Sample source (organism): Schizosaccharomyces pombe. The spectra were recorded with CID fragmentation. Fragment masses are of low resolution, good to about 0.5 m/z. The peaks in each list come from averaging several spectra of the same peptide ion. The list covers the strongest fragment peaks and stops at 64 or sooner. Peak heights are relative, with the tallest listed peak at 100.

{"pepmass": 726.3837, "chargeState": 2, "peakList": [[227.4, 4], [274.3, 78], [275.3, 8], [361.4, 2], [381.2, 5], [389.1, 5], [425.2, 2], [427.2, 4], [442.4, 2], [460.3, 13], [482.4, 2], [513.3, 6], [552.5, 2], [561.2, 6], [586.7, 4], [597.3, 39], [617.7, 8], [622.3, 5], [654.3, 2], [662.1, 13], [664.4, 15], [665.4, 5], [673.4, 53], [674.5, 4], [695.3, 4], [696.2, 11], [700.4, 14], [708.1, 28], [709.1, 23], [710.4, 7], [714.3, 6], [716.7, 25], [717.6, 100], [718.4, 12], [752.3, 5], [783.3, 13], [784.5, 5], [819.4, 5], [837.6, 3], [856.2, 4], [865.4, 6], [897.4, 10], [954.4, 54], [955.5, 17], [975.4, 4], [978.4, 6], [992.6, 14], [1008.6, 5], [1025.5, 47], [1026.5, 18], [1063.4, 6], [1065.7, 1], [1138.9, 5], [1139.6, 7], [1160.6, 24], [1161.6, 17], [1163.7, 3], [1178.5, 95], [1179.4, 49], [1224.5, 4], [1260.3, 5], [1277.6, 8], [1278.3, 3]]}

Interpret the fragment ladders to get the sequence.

Given a precursor m/z of 726.3837 and a charge of 2+, the neutral mass equals 1450.753 Da.

y ions, from the C-terminus, starting at water plus a proton (19.018):
y2 274.3: +255.3 = possibly R + V (order not shown)
y3 389.1: +114.8 = D
y4 460.3: +71.2 = A
y5 597.3: +137.0 = H
y6 696.2: +98.9 = V
y7 783.3: +87.1 = S
y8 897.4: +114.1 = N
y9 954.4: +57.0 = G
y10 1025.5: +71.1 = A
From the end of the y ladder to the whole peptide (MH+): 426.3 = residues not identified by this step

b-ion ladder, read starting at the N-terminus, from a single proton (1.007):
b 427.2: +426.2 = residues not identified by this step
b 992.6: +565.4 = residues not identified by this step
b 1063.4: +70.8 = A
b 1178.5: +115.1 = D
b 1277.6: +99.1 = V
From the last b ion up to MH+ less water: 156.1 = R

Combined: {426.2}AGNSVHADVR. These steps give only the mass of each gap.

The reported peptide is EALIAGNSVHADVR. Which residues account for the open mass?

426.2 Da is EALI, whose residues add up to 426.248.
Peptide mass: 1450.753 Da (calculated).

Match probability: 0.99
Marked peaks:
y2	274.3
y3	389.1
y4	460.3
y5	597.3
y6	696.2
y7	783.3
y8	897.4
y9	954.4
y10	1025.5
y10^2	513.3
y13^2	662.1
b4	427.2
b10	992.6
b11	1063.4
b12	1178.5
b13	1277.6
y10-NH3	1008.6
b10-NH3	975.4
b12-H2O	1160.6
precursor-H2O^2	717.6
y9 isotope	955.5
y10 isotope	1026.5
b12 isotope	1179.4